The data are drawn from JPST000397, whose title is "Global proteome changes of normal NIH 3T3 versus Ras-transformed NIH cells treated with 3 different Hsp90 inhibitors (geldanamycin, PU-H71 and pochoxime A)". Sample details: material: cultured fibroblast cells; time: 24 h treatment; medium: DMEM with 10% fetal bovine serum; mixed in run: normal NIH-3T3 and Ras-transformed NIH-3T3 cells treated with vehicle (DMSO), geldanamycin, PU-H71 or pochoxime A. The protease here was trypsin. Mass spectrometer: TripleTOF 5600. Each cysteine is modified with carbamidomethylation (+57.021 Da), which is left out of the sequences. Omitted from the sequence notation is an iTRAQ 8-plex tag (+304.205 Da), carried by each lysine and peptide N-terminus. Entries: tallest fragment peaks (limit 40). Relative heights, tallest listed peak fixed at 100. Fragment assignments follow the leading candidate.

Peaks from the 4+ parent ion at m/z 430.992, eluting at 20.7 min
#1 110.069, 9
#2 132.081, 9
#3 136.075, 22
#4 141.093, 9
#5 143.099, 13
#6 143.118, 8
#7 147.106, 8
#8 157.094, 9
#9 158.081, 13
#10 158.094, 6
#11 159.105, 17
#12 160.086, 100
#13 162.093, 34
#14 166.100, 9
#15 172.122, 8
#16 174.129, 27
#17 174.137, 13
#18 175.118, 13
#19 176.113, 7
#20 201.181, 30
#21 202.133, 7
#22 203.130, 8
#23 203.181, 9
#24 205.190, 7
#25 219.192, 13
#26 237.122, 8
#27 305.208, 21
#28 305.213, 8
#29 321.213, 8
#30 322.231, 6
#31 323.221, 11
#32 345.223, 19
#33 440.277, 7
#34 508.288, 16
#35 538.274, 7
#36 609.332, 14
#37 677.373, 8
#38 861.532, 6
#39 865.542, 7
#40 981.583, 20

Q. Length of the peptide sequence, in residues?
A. Length: 9 residues.

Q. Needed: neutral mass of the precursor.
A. A neutral mass of 1719.939 Da follows from (m/z − 1.00728) × 4.

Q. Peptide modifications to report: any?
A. The answer is no.

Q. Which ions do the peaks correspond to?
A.
m/z 175.12: y1 +R
m/z 345.22: y3 +AV
m/z 508.29: y4 +Y
m/z 609.33: y5 +T
m/z 981.58: b3 +KED
m/z 158.09: y1-NH3
m/z 136.08: imm. Y
m/z 305.21: whole tag

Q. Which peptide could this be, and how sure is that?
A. KEDMTYAVR - secure

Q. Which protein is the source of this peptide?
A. Serine/arginine-rich splicing factor 1 (Srsf1, Q6PDM2), residues 165 to 173.

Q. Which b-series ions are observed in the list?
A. b3.